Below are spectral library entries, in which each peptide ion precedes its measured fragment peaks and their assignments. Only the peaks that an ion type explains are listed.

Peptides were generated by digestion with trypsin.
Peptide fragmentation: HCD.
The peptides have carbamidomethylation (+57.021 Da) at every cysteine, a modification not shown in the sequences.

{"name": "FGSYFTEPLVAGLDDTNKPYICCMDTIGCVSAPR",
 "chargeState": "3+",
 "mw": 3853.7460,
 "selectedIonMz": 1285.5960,
 "peaks": [[1899.847, 100, "y16"], [960.494, 52, "y9"], [1357.603, 45, "y24(2+)"], [746.361, 38, "y7"], [1526.641, 33, "y13"], [814.344, 23, "b7-H2O"], [1627.263, 22, "y29(2+)"], [430.242, 21, "y4"], [1075.523, 19, "y10"], [437.181, 18, "b4-H2O"], [274.119, 18, "b3-H2O"], [1322.092, 18, "y23(2+)"], [292.129, 16, "b3"], [427.199, 16, "a4"], [272.173, 14, "y2"], [310.213, 14, "internal-PLV"], [1366.591, 14, "y12"], [1503.705, 13, "y27-NH3(2+)"], [290.115, 13, "internal-GSY-H2O"], [1639.732, 13, "y14"], [378.169, 12, "internal-FTE"], [859.452, 12, "y8"], [455.191, 12, "b4"], [551.359, 11, "internal-PLVAGL"], [1618.762, 11, "y29-NH3(2+)"], [1407.160, 10, "y25(2+)"], [308.126, 9, "internal-GSY"], [832.337, 9, "b7"], [689.333, 9, "y6"], [685.294, 9, "b6-H2O"]]}
Certainty: 0.99

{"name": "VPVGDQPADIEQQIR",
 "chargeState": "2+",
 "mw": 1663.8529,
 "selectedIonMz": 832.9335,
 "peaks": [[1069.564, 100, "y9"], [783.395, 47, "y14(2+)"], [197.129, 44, "b2"], [1369.687, 35, "y12"], [169.133, 35, "a2"], [369.179, 26, "internal-PVGD"], [497.237, 22, "internal-PVGDQ"], [786.445, 20, "y6"], [1469.741, 20, "y13 iso1"], [1468.748, 20, "y13"], [175.119, 14, "y1"], [1180.592, 14, "y10-NH3"], [1198.625, 14, "y10 iso1"], [901.471, 13, "y7"], [468.247, 13, "b5"], [1197.616, 12, "y10"], [242.150, 12, "internal-QI"], [544.320, 10, "y4"], [972.509, 9, "y8"], [673.362, 9, "y5"], [296.196, 8, "b3"], [288.204, 8, "y2"], [353.218, 7, "b4"]]}
Certainty: 0.99